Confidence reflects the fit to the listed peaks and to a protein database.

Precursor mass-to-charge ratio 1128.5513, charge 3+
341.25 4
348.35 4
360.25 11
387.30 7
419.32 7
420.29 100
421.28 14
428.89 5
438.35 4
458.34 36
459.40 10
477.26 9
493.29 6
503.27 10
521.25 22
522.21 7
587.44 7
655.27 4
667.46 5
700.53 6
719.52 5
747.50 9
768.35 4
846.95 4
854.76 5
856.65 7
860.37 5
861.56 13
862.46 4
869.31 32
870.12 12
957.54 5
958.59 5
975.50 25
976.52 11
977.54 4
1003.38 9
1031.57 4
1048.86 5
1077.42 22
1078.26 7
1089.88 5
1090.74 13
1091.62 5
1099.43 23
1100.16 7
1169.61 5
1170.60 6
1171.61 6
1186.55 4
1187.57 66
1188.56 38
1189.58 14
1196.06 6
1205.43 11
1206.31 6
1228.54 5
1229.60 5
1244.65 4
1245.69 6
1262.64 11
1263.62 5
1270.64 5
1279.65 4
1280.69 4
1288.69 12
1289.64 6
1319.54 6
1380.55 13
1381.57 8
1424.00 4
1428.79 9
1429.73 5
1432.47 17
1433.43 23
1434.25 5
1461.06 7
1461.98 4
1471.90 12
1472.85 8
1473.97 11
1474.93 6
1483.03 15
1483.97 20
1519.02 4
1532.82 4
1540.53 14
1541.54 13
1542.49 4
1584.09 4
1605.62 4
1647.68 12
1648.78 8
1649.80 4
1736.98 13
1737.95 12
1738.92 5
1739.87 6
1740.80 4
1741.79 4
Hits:
- [iTRAQ8plex]-DTPENNPDTPFDFTPENYERIEAIVR (confident, 99%)
Modified residues: an iTRAQ 8-plex tag on the N-terminus; Error: +1.8 ppm; Intensity explained: 61%; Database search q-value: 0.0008; Observed mass: 3382.632 Da; Order not shown by the fragments: P3-E4, P7-D8, P10-F11, F13-E16, N17-E19, I24-R26
Labelled peaks:
y3 387.30
y4 458.34
y5 587.44
y6 700.53
y7 856.65
y10 1262.64
y14 1736.98
y14++ 869.31
y18++ 1099.43
y20++ 1205.43
y24++ 1432.47
y25++ 1483.03
b1 420.29
b2 521.25
b4 747.50
b5 861.56
b6 975.50
b8 1187.57
b9 1288.69
b11 1532.82
b12 1647.68
y10-H2O 1244.65
y10-NH3 1245.69
y12-NH3 1471.90
y25-H2O++ 1473.97
b2-H2O 503.27
b6-H2O 957.54
b8-H2O 1169.61
b8-NH3 1170.60
b9-H2O 1270.64
b1 iso1 421.28
y4 iso1 459.40
b2 iso1 522.21
b5 iso1 862.46
b6 iso1 976.52
b8-NH3 iso1 1171.61
b8 iso1 1188.56
y10 iso1 1263.62
b9 iso1 1289.64
y12-NH3 iso1 1472.85
b12 iso1 1648.78
y14 iso1 1737.95

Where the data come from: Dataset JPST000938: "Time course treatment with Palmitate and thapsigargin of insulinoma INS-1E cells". The sample is from Rattus rattus. The sample: material: INS-1E insulinoma cells; strain: INS-1E. Digestion of the proteins employed trypsin. The spectra come from LTQ Orbitrap Velos, and fragmentation was by CID. MS2 resolution: low (0.5 m/z tolerance).